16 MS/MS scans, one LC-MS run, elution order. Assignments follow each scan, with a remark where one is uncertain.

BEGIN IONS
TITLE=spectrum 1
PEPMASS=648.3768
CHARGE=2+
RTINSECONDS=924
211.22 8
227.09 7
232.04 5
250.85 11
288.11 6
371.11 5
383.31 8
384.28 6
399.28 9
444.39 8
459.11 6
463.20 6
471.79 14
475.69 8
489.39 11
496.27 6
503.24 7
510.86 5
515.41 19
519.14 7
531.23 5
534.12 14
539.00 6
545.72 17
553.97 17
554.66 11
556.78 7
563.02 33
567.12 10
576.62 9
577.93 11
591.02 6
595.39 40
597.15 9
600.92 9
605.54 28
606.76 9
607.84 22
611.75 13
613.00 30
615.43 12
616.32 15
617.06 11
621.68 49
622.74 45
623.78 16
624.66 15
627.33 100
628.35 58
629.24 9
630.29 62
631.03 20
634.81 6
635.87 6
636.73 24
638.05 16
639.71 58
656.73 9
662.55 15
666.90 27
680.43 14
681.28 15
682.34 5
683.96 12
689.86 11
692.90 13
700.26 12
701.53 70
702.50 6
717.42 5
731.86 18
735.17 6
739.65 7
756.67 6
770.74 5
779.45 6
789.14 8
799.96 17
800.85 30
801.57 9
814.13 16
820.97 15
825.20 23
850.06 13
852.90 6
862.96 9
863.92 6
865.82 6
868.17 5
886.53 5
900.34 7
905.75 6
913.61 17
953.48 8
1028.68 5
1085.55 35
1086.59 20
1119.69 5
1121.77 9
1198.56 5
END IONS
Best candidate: no peptide assigned

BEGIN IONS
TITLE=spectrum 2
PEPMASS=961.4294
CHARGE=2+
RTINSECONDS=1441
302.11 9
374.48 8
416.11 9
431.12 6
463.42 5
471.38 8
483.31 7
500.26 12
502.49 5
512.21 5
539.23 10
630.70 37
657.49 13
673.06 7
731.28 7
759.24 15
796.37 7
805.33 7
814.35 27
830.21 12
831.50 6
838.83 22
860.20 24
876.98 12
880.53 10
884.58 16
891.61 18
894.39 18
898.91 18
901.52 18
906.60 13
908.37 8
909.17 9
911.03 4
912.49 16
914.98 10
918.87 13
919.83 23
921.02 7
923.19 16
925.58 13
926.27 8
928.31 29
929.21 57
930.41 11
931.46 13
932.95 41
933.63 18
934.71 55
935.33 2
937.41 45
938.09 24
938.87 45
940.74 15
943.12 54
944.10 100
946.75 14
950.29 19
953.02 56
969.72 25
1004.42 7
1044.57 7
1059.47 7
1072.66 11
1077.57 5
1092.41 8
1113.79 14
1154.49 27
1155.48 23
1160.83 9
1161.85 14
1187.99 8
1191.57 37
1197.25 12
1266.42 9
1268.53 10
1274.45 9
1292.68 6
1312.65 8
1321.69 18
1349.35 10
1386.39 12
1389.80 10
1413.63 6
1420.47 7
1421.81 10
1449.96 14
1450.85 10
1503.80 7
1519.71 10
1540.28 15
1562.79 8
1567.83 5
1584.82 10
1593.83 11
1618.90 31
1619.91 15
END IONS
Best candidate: none found

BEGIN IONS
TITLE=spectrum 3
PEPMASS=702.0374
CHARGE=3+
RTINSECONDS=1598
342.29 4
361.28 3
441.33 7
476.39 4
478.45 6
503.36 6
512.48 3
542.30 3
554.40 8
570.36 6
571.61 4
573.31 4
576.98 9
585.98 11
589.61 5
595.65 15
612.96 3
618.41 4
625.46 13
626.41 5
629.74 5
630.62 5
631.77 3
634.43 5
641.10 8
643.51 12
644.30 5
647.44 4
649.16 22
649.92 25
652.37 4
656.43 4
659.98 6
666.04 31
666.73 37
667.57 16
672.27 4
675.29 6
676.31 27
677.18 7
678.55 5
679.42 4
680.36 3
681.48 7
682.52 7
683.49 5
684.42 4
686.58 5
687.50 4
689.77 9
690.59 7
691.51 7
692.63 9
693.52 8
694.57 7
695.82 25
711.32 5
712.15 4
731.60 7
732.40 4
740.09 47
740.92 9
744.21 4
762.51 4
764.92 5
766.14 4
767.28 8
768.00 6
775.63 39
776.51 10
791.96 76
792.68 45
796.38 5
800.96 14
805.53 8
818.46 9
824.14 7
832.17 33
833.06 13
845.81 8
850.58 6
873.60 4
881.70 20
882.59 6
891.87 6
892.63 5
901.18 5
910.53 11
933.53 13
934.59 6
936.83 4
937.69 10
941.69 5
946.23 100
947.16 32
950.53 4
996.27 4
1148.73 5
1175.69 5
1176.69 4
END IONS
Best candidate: none found

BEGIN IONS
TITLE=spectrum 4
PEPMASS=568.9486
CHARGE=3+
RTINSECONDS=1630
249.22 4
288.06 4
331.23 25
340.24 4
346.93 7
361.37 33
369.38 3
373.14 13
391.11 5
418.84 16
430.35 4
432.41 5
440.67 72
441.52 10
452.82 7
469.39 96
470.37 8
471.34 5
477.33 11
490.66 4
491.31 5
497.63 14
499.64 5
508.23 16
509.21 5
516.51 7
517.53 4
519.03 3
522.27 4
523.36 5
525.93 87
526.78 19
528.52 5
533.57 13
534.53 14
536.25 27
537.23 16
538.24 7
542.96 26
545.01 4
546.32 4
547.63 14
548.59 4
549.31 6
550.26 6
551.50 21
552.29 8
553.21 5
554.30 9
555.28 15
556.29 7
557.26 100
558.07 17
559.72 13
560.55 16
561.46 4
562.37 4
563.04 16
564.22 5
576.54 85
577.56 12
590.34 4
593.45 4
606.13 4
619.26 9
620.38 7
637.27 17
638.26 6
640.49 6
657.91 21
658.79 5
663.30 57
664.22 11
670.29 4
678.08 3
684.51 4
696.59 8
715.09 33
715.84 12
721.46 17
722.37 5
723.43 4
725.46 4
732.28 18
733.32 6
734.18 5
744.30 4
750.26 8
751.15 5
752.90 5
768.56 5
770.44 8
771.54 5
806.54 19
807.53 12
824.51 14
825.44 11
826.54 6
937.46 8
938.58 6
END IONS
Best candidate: no reliable match

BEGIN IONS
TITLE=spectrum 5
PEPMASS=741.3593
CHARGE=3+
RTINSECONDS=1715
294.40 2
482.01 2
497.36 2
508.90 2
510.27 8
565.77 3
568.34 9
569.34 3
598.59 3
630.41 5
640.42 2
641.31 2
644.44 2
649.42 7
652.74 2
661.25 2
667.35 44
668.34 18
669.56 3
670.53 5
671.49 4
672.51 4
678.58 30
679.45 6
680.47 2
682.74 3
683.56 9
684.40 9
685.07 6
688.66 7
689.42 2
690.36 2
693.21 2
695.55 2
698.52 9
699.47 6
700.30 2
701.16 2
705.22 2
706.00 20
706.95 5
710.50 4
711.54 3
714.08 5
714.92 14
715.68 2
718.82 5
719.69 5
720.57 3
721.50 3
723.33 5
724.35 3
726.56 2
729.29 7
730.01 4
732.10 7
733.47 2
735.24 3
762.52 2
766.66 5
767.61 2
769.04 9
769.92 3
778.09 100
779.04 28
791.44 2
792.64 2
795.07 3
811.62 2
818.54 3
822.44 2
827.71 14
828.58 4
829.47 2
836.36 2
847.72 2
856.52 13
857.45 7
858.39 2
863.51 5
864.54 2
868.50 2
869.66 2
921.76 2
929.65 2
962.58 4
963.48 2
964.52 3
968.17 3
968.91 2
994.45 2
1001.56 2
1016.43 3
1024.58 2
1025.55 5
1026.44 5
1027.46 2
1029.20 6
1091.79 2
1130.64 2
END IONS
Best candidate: no confident match

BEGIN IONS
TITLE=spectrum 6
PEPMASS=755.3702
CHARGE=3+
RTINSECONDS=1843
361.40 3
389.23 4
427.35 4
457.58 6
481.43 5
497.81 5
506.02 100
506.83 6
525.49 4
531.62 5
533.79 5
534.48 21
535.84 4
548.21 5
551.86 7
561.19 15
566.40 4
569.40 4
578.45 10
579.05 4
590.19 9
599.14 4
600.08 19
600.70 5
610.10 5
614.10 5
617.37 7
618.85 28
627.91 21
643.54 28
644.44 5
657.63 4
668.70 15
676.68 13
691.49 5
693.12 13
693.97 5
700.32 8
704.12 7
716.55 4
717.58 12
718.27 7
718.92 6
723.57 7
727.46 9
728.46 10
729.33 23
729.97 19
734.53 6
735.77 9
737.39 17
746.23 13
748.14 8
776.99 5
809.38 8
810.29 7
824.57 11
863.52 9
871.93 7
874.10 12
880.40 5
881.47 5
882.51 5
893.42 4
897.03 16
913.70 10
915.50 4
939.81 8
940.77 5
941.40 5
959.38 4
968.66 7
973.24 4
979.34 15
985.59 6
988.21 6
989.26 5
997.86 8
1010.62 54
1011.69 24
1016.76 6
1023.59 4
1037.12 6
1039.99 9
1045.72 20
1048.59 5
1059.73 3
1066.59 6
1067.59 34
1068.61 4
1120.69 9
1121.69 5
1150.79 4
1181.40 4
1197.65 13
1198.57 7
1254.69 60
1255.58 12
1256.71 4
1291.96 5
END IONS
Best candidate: none found

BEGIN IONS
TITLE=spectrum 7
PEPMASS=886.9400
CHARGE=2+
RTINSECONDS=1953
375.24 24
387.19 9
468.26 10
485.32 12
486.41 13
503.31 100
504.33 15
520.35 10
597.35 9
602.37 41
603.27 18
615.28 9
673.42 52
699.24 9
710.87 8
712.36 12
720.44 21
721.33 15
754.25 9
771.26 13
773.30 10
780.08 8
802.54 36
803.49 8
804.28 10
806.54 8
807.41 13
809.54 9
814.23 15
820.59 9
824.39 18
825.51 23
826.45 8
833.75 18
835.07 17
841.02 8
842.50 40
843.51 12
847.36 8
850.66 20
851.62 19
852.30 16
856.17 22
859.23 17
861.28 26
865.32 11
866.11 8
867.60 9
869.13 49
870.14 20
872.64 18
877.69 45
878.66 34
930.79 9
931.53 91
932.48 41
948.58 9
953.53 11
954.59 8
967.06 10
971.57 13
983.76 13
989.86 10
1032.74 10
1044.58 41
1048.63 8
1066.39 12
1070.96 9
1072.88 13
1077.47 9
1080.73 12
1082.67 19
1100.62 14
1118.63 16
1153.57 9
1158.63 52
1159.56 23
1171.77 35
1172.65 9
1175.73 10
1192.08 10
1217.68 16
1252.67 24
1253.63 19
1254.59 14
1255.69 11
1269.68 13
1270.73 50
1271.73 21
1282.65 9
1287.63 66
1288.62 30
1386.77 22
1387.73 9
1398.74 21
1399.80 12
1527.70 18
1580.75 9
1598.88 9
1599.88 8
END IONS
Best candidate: VNATVENIEEAVQEAR picked at isotope +1 (highly likely, 90%)
Explained intensity: 44%
Annotated peaks:
y4 503.31
y8 931.53
y11 1287.63
y6 673.42
y10 1158.63
parent-H2O^2 877.69
y8 iso1 932.48
y5 602.37
y9 1044.58
y7 802.54
y11 iso1 1288.62
b12-NH3 1252.67
y3 375.24
y10 iso1 1159.56
y12 1386.77
b12-NH3 iso1 1253.63
y5 iso1 603.27
y4 iso1 504.33
b12 1269.68
b5 485.32
b9-NH3 953.53
b5-NH3 468.26
b11-NH3 1153.57
y12 iso1 1387.73
b6-NH3 597.35
b15-NH3 1580.75
y7 iso1 803.49
y14^2 780.08

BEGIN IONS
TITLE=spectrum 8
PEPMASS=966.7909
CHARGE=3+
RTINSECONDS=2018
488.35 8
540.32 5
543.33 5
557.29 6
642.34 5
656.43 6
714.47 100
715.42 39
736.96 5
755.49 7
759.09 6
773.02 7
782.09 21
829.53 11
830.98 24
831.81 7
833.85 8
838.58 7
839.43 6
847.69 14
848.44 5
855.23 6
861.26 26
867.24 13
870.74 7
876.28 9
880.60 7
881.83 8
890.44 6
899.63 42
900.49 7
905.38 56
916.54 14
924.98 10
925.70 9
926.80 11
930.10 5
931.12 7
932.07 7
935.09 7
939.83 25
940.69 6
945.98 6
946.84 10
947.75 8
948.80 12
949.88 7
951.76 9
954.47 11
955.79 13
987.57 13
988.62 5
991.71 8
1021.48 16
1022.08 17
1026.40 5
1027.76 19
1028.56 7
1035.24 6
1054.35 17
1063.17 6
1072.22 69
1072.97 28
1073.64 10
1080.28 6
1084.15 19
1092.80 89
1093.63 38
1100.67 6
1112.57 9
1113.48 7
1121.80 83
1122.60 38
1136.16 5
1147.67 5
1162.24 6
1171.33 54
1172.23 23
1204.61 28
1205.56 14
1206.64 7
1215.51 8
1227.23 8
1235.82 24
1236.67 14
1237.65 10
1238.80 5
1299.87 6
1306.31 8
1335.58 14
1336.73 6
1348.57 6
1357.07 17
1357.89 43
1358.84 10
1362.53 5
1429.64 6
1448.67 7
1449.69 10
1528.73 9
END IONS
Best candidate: AIDQEVVTLMHSTHMGC[Carbamidomethyl]ASDPESILR picked at isotope +1 (highly likely, 90%)
Explained intensity: 53%
Annotated peaks:
y6 714.47
b20^2 1092.80
y20^2 1121.80
y19^2 1072.22
y24^3 905.38
y21^2 1171.33
y16^2 899.63
y6 iso1 715.42
y11 1204.61
y15^2 830.98
y22^2 1235.82
b14^2 782.09
y24^2 1357.07
y18^2 1021.48
y8 916.54
y12 1335.58
b15^2 847.69
y9 987.57
b17^2 or y17-H2O^2 955.79
y7 829.53
b16^2 876.28
y4 488.35
b7 755.49
y23^2 1299.87
b6 656.43
b10 1100.67
y12 iso1 1336.73
b5 557.29
y10 1147.67
y9 iso1 988.62
b5-NH3 540.32
y13^2 736.96

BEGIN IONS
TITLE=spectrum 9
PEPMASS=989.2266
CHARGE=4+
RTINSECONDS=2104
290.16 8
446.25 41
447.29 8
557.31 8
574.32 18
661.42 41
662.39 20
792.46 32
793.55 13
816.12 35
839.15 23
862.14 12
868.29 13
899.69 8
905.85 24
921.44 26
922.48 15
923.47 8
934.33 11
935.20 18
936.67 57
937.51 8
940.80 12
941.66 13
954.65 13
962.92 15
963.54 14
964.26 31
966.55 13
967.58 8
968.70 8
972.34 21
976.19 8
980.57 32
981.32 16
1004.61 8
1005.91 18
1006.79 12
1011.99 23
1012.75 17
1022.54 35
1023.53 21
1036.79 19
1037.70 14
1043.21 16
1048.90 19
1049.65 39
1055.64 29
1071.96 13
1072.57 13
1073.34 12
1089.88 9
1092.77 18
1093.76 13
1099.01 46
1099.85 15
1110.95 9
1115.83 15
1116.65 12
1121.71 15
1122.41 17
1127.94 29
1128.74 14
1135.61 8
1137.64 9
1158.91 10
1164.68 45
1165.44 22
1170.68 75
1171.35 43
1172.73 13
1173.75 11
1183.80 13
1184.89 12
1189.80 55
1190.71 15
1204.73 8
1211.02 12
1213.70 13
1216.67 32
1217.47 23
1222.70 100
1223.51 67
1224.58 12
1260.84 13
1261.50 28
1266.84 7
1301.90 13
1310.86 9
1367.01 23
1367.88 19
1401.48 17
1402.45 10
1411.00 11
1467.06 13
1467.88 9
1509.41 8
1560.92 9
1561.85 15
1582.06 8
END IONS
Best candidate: unidentified

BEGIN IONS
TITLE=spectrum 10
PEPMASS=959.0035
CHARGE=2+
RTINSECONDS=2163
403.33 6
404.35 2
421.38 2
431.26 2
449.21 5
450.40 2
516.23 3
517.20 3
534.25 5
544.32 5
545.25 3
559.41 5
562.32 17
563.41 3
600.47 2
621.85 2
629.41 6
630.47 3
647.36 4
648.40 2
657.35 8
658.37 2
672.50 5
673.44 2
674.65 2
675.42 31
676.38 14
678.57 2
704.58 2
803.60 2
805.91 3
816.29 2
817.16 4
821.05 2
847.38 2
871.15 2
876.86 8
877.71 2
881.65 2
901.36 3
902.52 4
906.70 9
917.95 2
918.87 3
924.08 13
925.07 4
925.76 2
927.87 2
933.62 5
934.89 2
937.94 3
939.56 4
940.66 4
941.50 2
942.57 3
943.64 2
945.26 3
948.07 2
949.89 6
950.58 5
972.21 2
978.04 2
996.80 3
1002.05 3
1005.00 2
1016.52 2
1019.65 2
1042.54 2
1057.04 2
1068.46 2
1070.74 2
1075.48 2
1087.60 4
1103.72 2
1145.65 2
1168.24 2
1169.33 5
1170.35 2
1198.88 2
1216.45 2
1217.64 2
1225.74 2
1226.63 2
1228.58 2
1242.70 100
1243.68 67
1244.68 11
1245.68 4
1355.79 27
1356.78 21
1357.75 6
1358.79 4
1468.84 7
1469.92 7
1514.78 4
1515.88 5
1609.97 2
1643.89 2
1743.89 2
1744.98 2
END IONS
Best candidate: unknown

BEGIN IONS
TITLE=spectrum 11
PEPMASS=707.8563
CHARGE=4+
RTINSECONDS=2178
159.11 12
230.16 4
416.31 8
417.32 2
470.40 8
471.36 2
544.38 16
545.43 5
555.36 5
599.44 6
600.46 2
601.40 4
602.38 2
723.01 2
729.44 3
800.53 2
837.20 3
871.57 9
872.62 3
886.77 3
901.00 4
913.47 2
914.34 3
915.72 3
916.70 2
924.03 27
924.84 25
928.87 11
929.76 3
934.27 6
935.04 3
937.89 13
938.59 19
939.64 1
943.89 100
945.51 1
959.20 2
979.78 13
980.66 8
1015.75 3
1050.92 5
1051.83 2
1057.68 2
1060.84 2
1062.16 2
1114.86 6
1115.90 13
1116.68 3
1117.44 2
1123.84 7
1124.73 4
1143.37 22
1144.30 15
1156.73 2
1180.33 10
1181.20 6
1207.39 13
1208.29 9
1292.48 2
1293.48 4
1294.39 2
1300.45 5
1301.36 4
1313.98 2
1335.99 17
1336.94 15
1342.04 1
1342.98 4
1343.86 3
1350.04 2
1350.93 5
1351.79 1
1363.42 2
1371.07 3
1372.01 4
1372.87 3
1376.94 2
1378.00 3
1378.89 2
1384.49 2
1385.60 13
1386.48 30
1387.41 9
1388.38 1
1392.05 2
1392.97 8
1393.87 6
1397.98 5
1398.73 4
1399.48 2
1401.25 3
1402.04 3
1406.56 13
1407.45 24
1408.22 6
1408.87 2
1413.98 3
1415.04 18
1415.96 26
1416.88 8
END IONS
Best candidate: not identified

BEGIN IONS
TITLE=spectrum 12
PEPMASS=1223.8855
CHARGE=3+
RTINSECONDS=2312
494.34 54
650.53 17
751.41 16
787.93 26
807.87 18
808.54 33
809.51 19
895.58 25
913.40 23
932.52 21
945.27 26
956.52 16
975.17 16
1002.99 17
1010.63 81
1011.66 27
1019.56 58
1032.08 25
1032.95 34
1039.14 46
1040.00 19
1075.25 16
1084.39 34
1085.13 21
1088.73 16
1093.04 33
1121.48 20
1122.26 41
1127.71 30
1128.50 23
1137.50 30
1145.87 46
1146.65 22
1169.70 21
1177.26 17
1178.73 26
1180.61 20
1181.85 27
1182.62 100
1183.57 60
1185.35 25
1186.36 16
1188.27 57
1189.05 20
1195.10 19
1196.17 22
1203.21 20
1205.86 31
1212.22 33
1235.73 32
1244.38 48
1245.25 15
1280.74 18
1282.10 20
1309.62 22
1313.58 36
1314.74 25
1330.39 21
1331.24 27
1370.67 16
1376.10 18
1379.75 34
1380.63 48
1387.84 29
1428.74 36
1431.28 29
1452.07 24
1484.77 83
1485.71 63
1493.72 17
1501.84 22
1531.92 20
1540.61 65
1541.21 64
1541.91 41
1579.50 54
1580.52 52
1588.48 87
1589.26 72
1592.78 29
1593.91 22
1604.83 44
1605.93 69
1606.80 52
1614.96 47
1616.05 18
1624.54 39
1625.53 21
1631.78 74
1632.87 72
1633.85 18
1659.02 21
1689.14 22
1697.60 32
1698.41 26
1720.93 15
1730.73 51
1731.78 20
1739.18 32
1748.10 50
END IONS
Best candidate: no reliable match

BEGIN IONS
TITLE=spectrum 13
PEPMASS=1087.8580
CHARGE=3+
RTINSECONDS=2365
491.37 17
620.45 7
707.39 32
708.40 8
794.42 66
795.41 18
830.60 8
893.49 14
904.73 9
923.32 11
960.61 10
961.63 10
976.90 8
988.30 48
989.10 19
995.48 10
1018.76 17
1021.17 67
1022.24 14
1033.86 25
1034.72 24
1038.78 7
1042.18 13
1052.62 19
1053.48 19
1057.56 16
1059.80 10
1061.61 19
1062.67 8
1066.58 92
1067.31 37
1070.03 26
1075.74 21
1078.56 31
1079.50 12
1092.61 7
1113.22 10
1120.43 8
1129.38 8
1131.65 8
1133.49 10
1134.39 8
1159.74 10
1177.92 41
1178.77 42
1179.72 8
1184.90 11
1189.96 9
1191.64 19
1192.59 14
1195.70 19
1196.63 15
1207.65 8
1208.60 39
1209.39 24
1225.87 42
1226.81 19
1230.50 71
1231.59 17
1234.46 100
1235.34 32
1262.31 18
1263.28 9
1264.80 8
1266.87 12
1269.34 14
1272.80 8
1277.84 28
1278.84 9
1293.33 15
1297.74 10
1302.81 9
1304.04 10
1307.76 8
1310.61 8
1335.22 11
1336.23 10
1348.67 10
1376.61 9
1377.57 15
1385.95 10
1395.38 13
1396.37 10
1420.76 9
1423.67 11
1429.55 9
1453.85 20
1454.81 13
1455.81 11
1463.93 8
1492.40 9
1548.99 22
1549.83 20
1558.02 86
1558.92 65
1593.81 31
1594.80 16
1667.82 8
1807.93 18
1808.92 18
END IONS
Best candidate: unknown

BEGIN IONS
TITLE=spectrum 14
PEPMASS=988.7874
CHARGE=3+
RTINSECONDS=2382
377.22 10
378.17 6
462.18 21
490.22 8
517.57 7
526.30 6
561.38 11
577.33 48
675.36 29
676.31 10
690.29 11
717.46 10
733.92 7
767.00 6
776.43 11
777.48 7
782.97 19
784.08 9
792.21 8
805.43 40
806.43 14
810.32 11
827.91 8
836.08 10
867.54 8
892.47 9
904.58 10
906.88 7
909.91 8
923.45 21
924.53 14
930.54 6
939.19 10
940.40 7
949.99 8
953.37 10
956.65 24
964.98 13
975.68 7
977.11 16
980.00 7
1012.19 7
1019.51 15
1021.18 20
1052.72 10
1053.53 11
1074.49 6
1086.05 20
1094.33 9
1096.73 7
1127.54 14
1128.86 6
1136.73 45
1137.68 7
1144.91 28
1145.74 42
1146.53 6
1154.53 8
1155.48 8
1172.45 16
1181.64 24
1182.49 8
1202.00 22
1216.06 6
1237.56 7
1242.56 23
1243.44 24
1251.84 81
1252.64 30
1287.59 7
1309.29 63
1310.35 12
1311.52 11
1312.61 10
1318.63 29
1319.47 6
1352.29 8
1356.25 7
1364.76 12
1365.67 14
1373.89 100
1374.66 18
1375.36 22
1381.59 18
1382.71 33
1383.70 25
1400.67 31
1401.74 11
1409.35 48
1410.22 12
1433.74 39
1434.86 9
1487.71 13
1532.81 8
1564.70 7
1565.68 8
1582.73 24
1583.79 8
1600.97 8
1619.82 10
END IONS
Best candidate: not identified

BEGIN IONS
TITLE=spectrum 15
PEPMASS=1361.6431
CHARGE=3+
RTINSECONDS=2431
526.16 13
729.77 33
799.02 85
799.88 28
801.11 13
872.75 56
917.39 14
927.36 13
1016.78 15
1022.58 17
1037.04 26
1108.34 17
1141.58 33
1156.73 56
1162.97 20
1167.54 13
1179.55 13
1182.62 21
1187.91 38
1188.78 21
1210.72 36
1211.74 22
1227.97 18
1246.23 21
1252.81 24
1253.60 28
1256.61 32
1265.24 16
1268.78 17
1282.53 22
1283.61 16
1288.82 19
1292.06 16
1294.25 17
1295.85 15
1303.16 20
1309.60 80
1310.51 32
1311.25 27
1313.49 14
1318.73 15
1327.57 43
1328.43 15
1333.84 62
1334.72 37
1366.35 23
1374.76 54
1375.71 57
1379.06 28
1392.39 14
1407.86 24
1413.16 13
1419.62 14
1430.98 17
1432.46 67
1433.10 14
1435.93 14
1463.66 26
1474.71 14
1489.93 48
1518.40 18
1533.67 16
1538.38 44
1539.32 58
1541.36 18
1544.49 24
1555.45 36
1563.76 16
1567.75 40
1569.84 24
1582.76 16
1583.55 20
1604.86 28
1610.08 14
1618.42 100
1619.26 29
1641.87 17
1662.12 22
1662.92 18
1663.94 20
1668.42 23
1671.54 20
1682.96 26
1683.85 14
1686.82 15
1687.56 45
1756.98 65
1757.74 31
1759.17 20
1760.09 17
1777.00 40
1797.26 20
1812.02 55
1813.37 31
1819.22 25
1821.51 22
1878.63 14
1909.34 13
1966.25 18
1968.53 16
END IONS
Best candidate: unknown

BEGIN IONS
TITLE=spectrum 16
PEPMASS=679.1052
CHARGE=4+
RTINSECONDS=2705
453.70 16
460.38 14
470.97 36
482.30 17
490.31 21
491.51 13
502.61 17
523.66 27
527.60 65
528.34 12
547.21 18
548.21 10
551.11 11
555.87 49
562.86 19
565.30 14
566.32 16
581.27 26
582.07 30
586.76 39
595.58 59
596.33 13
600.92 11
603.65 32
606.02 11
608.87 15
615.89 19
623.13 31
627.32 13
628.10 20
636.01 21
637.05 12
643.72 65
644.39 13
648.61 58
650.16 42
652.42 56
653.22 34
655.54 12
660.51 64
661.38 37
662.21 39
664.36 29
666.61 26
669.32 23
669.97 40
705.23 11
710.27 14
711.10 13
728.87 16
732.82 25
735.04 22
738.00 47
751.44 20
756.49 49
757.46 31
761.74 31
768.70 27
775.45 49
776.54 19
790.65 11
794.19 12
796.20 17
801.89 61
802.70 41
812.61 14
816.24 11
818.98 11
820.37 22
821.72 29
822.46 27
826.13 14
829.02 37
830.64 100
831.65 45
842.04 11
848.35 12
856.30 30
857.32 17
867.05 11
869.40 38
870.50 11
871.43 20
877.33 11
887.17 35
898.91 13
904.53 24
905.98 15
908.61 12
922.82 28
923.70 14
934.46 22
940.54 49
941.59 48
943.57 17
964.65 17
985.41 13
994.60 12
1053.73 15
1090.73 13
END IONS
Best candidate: unidentified

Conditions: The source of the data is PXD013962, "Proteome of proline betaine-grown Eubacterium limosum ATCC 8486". The origin of the sample is Eubacterium limosum. Recorded for this sample: strain: ATCC 8486; material: cells; medium: defined medium with 50 mM proline betaine; treatment: growth substrate proline betaine. The digest was prepared with trypsin. Spectra from Orbitrap Fusion. Low-resolution MS/MS; allow 0.5 m/z on fragment masses.